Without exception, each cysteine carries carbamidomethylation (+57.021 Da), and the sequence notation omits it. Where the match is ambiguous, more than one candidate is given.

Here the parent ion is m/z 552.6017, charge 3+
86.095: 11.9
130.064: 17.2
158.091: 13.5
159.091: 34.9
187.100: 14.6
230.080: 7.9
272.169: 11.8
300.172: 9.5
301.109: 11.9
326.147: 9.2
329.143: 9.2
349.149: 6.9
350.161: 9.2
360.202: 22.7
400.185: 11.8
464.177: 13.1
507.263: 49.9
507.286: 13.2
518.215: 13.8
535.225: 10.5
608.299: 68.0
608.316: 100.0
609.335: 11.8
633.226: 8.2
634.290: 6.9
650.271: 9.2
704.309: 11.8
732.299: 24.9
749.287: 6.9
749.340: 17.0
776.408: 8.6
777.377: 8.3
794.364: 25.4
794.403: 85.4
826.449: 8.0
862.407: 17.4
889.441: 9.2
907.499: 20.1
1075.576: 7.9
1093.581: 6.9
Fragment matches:
608.316 → y5
794.403 → y6
507.263 → y4
159.091 → W immonium
732.299 → b6-NH3
360.202 → y3
862.407 → b7
749.340 → b6
158.091 → y1-NH3
464.177 → internal DNAY
86.095 → L/I immonium
400.185 → b4
300.172 → internal WL
329.143 → b3
777.377 → y6-NH3
230.080 → internal DN
349.149 → internal NAY
Putative peptide: VDNAYWLWTFQGR (very high, 99%)
Modified residues: none
Formula: C79H106N20O20
Calculated monoisotopic mass: 1654.7892 Da
Matched intensity: 58%
Cleavages seen: 7 of 12
Organism: Homo sapiens
Measured neutral mass: 1654.783 Da

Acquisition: Sample organism: Homo sapiens. Recorded for this sample: strain: induced pluripotent stem cell line 606A1, passage 46; material: cell lysate. Proteins were cut into peptides with trypsin. Note that the instrument was TripleTOF 5600.